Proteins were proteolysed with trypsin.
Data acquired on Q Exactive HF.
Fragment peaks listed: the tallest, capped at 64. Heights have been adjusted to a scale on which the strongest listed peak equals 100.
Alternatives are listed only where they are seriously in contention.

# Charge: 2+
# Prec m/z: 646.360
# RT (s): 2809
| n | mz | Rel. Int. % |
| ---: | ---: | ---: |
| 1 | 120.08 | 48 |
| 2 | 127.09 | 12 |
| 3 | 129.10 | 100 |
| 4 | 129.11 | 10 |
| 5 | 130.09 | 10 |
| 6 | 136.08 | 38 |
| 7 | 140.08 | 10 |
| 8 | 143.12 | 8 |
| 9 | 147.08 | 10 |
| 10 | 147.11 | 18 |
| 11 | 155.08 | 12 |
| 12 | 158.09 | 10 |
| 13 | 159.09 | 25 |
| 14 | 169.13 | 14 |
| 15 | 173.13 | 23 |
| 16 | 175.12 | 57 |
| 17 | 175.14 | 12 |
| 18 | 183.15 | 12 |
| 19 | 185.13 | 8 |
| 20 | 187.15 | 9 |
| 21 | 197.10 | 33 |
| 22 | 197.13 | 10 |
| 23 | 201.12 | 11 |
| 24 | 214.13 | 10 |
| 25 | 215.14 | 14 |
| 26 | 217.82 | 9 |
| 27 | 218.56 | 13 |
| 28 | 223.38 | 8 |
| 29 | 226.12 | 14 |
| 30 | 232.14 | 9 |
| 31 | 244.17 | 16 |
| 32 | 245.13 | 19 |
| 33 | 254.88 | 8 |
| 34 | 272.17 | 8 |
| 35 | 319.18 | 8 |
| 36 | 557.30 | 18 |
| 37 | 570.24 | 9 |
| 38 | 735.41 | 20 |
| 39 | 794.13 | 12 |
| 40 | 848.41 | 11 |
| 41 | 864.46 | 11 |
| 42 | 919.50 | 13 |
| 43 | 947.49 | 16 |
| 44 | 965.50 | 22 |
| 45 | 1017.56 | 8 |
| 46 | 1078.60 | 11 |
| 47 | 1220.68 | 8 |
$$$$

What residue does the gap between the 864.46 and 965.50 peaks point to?
That is a gap of 101.04, so it matches threonine (T) (residue mass 101.05).

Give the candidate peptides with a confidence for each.
GRLTEYQVIGR 99%

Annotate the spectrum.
[(175.12, "y1"), (136.08, "Y immonium"), (197.10, "b2-17"), (965.50, "y8"), (735.41, "y6"), (557.30, "b5"), (947.49, "b8"), (919.50, "a8"), (864.46, "y7"), (848.41, "b7"), (1078.60, "y9"), (158.09, "y1-17"), (129.11, "R immonium"), (214.13, "b2"), (232.14, "y2")]

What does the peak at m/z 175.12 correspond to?
m/z 175.12 is due to y1, that is, the last residue (R), charge 1+.

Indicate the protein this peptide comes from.
60S ribosomal protein L20 (An01g03580, A0AAJ6QA93, Aspergillus niger), residues 28 to 38; number of other genes with the same peptide: 4.